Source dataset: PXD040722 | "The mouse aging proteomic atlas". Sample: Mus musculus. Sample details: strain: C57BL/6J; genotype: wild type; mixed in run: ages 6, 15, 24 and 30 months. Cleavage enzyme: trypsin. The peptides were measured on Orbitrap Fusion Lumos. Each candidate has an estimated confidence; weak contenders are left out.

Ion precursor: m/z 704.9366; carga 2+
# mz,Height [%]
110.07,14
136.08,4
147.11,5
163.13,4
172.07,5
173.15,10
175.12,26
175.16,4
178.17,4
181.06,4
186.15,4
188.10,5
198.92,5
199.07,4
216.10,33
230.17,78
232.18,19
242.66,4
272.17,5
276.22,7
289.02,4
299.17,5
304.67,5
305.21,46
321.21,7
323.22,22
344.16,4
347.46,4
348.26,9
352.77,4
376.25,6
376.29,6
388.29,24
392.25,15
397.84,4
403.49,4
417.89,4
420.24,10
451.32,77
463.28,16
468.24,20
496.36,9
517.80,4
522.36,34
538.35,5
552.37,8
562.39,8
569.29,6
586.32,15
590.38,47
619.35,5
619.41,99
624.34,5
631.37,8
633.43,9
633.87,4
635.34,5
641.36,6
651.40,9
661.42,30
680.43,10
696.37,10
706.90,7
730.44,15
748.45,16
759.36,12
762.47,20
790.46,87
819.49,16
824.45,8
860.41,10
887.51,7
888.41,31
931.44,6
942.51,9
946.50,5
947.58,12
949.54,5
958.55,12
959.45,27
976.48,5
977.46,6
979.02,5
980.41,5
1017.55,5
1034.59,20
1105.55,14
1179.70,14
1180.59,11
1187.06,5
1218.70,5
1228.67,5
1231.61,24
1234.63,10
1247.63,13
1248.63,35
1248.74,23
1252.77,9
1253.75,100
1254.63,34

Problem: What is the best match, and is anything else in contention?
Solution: [Acetyl]-ISK[TMTpro]DPAK[TMTpro]
Est. probability: 90%

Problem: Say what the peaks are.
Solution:
| m/z | ion |
|---|---|
| 305.21 | whole tag |
| 451.32 | y(1) |
| 522.36 | y(2) |
| 619.41 | y(3) |
| 762.47 | a(4) |
| 790.46 | b(4) |
| 887.51 | b(5) |
| 958.55 | b(6) |

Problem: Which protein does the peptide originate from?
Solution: UDENN domain-containing protein (Dennd2c, Q8C8V8), residues 2 to 8.

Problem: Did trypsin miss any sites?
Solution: Missed after K3; count 1.

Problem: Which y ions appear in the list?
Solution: y1, y2 and y3.